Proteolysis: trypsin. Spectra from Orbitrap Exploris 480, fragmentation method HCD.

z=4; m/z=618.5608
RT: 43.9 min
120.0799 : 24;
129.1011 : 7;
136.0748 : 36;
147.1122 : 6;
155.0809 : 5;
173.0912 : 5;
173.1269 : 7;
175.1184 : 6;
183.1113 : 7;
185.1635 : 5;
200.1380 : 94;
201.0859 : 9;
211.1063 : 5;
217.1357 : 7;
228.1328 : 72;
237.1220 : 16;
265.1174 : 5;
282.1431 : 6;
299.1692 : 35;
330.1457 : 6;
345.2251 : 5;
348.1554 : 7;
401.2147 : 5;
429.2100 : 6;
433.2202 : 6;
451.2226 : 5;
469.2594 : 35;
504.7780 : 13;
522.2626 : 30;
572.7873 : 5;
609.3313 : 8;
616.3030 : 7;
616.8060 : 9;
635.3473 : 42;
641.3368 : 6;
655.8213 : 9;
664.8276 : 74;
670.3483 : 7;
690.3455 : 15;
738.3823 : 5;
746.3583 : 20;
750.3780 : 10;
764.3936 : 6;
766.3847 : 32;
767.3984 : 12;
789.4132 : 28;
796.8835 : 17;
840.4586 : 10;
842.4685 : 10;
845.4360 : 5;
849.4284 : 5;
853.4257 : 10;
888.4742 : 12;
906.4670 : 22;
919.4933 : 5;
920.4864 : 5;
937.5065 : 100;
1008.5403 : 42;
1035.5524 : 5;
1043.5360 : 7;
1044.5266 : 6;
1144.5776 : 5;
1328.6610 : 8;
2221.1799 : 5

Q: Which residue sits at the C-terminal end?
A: Arginine (R)

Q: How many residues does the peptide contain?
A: It contains 22 residues.

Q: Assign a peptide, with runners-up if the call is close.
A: EHLAALMITYPSTHGVFEEGIR - 90%

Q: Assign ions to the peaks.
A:
ion	m/z
F immonium	120.0799
Y immonium	136.0748
y1+	175.1184
int(YPS-H2O)	330.1457
y3+	345.2251
int(YPS)	348.1554
b4-H2O+	433.2202
b4+	451.2226
b5+	522.2626
y10++	572.7873
y11++	616.3030
y11++ iso1	616.8060
b6+	635.3473
y12-H2O++	655.8213
y12++	664.8276
y13++	746.3583
y6+	750.3780
b7+	766.3847
y14++	796.8835
y7+	849.4284
y15++	853.4257
y8+	906.4670
y9+	1043.5360
y10+	1144.5776
y12+	1328.6610
Probably mixed in: NIAPGLQFFTK [z=2] - y1+ 147.1122, b2+ 228.1328, b3+ 299.1692, y5+ 670.3483, y7+ 840.4586, y8+ 937.5065, y9+ 1008.5403